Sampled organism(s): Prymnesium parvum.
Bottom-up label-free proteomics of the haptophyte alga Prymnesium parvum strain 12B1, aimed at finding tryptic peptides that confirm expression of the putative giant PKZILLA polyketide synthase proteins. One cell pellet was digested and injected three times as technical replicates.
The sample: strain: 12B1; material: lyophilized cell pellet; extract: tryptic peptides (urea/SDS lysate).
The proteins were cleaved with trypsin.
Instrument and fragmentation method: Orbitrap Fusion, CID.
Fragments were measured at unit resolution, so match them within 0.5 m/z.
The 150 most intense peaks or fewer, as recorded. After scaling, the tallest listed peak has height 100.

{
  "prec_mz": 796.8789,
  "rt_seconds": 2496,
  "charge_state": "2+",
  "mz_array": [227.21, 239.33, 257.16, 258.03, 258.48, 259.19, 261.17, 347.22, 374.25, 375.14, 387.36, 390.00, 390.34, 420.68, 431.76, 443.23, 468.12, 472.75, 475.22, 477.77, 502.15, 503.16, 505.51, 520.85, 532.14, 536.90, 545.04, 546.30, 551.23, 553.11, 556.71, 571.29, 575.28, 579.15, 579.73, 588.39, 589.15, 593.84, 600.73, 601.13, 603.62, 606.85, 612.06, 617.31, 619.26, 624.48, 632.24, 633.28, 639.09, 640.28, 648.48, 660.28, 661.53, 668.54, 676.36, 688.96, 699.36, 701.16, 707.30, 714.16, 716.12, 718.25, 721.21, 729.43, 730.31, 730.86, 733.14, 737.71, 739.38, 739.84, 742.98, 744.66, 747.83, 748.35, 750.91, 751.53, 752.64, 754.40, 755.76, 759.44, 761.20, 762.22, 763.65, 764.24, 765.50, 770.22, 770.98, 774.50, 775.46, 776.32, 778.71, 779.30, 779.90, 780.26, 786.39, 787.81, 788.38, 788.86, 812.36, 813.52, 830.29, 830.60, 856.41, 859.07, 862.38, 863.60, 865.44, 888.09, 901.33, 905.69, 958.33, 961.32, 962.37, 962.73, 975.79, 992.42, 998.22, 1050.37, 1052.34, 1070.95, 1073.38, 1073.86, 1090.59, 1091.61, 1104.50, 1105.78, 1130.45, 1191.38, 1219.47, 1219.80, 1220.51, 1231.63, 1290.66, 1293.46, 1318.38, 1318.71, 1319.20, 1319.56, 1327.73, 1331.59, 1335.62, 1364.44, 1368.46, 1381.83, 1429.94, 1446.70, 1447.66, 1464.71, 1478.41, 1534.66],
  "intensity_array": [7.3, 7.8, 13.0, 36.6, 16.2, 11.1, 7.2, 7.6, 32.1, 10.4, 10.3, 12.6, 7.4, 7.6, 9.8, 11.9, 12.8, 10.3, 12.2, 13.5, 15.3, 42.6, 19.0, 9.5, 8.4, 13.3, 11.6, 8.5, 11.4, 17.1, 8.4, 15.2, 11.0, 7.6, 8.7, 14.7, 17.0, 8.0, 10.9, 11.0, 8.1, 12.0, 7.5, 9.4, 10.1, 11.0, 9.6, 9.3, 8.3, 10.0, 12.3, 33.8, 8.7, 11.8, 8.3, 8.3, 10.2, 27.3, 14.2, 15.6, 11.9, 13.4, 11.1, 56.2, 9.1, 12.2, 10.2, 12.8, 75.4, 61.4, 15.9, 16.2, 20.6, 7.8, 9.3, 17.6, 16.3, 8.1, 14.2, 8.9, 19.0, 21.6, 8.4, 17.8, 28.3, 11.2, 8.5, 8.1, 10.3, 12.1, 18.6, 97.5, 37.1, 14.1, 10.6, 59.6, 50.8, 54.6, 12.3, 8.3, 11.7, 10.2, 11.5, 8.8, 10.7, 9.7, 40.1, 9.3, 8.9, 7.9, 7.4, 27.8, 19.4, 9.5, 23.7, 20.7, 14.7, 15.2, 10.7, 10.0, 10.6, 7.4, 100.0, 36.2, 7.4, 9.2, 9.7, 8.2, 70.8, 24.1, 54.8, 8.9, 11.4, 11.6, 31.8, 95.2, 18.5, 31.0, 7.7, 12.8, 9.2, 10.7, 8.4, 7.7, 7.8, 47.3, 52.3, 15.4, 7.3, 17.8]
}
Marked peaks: 257.16: y2-H2O | 374.25: y3 | 375.14: y3 iso1 | 503.16: y4 | 632.24: y5 | 739.38: y13^2+ | 779.30: y6 | 787.81: precursor-H2O^2+ | 961.32: b9 | 962.37: b9 iso1 | 1073.38: b10-NH3 | 1090.59: b10 | 1091.61: b10 iso1 | 1219.47: b11 | 1293.46: y11 | 1318.71: b12 | 1364.44: y12 | 1446.70: b13 | 1447.66: b13 iso1
Assignment: DIAERGATM(ox)EEVQK, 99%
Elemental formula: C64H109N19O26S | Theoretical neutral mass: 1591.7512 Da | Mass error: -5.0 ppm | Bonds covered: 9 of 13 | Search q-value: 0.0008 | Measured neutral mass: 1591.743 Da